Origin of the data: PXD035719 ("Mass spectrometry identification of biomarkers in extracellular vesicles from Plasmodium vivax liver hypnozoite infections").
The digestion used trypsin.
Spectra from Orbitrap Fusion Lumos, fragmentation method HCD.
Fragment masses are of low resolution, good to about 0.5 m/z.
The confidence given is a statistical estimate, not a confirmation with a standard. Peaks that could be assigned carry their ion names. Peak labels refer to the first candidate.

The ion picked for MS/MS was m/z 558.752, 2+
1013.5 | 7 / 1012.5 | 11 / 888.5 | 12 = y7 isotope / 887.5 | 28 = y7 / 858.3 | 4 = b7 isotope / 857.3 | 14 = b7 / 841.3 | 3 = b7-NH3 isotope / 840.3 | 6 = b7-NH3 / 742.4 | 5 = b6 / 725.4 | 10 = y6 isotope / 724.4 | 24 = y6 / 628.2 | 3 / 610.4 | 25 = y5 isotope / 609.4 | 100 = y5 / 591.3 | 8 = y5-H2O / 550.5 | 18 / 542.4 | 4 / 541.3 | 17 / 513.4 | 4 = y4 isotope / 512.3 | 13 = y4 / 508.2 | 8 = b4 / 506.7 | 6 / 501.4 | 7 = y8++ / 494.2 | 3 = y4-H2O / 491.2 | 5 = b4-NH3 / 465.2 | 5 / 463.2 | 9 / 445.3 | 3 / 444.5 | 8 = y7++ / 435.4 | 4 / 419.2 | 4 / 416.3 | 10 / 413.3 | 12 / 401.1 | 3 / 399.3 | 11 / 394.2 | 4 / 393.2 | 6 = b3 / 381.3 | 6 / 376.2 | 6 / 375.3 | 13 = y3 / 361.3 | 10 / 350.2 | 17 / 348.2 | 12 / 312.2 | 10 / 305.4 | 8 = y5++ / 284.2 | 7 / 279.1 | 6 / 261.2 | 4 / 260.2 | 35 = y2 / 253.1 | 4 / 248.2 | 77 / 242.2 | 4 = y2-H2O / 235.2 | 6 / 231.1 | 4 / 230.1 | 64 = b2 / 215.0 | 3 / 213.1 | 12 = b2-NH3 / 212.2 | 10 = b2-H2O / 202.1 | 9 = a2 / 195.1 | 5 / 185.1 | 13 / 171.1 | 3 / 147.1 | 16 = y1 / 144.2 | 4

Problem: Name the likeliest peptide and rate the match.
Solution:
* DNYDPHDLK (prob. 99%)

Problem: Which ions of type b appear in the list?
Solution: b2, b3, b4, b6 and b7.

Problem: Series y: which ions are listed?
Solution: y1, y2, y3, y4, y5, y6, y7 and y8.